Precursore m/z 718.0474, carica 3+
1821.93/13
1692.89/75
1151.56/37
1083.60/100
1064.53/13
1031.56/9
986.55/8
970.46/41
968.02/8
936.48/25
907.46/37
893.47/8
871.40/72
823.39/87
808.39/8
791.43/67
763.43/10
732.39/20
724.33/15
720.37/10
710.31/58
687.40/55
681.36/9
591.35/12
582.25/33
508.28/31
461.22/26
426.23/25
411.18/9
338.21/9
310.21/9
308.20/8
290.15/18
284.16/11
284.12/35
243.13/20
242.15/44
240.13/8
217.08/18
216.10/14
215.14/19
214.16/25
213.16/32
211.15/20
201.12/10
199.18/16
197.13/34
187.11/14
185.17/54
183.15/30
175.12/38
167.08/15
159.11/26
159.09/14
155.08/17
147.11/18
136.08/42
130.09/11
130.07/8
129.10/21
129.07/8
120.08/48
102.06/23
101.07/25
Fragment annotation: y_1 at 175.12, y_2 at 290.15, y_4 at 582.25, y_5 at 710.31, y_6 at 823.39, y_7 at 936.48, y_8 at 1064.53, y_9 at 1151.56, y_11++ at 681.36, b_3 at 284.16, b_6 at 591.35, b_8 at 791.43, b_2-H2O at 167.08, internal PPI at 308.20, internal PISQ at 426.23, Q immonium at 101.07, E immonium at 102.06, Y immonium at 136.08
ID: PSVPPIAEPISQLLQYEDR [near certain, 99%]
Mods: none
Elemental formula: C97H154N24O31
Calculated monoisotopic mass: 2151.1212 Da
Matched intensity: 32%
Backbone bonds with an ion: 11 of 18
Neutral mass: 2151.120 Da
Residues whose order the peaks leave open: P1-V3, P4-I6, A7-E8, P9-I10, Y16-E17

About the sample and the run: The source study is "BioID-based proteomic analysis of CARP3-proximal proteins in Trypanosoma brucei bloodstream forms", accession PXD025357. Material from Trypanosoma brucei was analysed. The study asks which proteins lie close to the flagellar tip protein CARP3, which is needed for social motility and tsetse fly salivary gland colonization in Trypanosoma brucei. Sample conditions: material: cells; time: bloodstream form. Proteins were proteolysed with trypsin. MS instrument: Q Exactive. Peaks come from MaxQuant's processed lists, in which most multiply charged fragments are given as 1+.